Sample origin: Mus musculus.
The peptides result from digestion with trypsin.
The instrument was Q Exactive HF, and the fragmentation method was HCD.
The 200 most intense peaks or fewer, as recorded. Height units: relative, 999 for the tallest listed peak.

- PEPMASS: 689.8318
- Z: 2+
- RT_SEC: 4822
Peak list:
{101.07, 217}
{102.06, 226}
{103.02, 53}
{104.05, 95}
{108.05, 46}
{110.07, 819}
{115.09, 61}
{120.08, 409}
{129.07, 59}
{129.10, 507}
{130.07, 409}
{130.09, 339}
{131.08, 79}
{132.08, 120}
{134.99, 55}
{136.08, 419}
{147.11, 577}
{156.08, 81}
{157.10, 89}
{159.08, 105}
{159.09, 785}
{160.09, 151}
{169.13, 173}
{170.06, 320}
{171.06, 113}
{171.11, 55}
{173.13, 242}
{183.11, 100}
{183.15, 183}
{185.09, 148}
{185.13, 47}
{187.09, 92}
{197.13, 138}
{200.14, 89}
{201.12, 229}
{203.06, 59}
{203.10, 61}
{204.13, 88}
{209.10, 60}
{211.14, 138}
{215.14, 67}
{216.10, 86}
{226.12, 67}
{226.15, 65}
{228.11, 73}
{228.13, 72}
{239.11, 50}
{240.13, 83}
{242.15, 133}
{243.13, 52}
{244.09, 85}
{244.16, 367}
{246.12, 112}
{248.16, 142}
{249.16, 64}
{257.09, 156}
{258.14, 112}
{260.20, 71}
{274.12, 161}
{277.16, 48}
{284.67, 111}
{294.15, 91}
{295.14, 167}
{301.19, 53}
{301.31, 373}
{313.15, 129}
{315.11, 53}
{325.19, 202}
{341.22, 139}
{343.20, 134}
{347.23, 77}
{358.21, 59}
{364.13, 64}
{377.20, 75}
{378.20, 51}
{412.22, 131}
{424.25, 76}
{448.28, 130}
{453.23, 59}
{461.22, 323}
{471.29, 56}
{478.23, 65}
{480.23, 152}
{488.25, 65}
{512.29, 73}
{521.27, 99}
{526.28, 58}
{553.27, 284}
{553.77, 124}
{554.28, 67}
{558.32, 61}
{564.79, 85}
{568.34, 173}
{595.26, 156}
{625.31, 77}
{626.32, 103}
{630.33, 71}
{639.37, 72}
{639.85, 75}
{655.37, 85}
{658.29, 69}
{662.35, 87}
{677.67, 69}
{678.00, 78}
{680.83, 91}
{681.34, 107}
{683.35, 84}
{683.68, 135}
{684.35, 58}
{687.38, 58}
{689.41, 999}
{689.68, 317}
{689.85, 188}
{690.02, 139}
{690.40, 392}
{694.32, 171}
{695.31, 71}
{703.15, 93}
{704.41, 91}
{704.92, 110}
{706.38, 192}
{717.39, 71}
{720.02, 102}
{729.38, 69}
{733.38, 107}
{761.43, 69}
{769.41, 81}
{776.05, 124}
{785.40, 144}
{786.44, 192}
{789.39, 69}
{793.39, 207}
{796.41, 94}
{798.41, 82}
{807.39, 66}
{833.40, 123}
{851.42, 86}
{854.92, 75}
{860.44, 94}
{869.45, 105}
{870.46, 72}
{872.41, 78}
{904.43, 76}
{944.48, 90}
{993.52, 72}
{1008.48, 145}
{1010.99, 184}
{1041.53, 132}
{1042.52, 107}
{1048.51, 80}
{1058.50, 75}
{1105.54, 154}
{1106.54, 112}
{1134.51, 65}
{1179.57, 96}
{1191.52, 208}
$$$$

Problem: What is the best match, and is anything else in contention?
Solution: WSPSQVVDWM[+15.9949]K
Match confidence: 90%

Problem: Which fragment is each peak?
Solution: y1 at 147.11 | y2 at 294.15 | y3 at 480.23 | y4 at 595.26 | y5 at 694.32 | y6 at 793.39 | y8 at 1008.48 | y9 at 1105.54 | y9^2+ at 553.27 | b2 at 274.12 | y1-H2O at 129.10 | y1-NH3 at 130.09 | y5-CH4SO at 630.33 | y7-NH3 at 904.43 | y8-CH4SO at 944.48 | y9-CH4SO at 1041.53 | y9-CH4SO^2+ at 521.27 | a2 at 246.12 | internal PSQV at 412.22 | internal PSQVVD at 626.32 | Q immonium at 101.07 | M immonium at 104.05 | W immonium at 159.09 | W immonium iso1 at 160.09 | y9^2+ iso1 at 553.77 | y9-CH4SO iso1 at 1042.52 | y9 iso1 at 1106.54